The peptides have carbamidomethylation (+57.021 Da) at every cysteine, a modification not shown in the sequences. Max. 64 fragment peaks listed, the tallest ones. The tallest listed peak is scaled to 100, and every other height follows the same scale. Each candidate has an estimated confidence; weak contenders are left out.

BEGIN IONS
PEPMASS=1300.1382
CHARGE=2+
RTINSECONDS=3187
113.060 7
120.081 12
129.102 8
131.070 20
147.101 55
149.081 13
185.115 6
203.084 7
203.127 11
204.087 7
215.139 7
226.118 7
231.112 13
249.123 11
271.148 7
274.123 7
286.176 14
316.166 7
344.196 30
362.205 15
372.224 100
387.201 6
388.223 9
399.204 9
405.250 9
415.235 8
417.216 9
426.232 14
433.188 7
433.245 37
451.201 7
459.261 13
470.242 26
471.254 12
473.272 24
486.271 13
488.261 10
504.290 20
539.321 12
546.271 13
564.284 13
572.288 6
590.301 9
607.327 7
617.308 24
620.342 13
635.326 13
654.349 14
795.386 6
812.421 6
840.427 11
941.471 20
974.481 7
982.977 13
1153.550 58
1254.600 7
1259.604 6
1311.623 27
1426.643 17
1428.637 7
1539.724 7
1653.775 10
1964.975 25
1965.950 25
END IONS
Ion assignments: imm. F 120.081, y1-H2O+ 129.102, int. AM 203.084, int. TL 215.139, int. PGA 226.118, b2-H2O+ 231.112, b2+ 249.123, int. AMA 274.123, int. TLA 286.176, int. LAM 316.166, b3-H2O+ 344.196, b3+ 362.205, y4+ 372.224, a4+ 405.250, b4-H2O+ 415.235, int. TLAM 417.216, int. PTLN 426.232, b4+ 433.245, y5+ 473.272, int. PTLNL 539.321, b5-H2O+ 546.271, b5+ 564.284, a6+ 607.327, b6-H2O+ 617.308, y6+ 620.342, b6+ 635.326, int. PTLNLD 654.349, y8+ 840.427, y9+ 941.471, y19-NH3++ 974.481, y19++ 982.977, y11+ 1153.550, y12+ 1254.600, y13+ 1311.623, y14+ 1426.643, y15+ 1539.724, y16+ 1653.775, y19+ 1964.975
Top hit: FTLAMAPTLNLDGTPDTGYFTPGAK 0.99
Modifications: none; Error: -2.2 ppm; Explained intensity: 67%; Bond coverage: 16 of 24; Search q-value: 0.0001; Neutral mass: 2598.262 Da; Order not shown by the fragments: F1-T2, P7-L9, P15-D16, G18-Y19, P22-K25

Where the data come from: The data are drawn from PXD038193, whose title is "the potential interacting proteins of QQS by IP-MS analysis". Derived from Arabidopsis thaliana. Recorded for this sample: material: anthers; time: flower stage 12-15; genotype: QQS overexpression (35S:QQS-GFP); extract: anti-GFP immunoprecipitation. The protein sample was treated with trypsin for digestion. These are HCD spectra acquired on LTQ.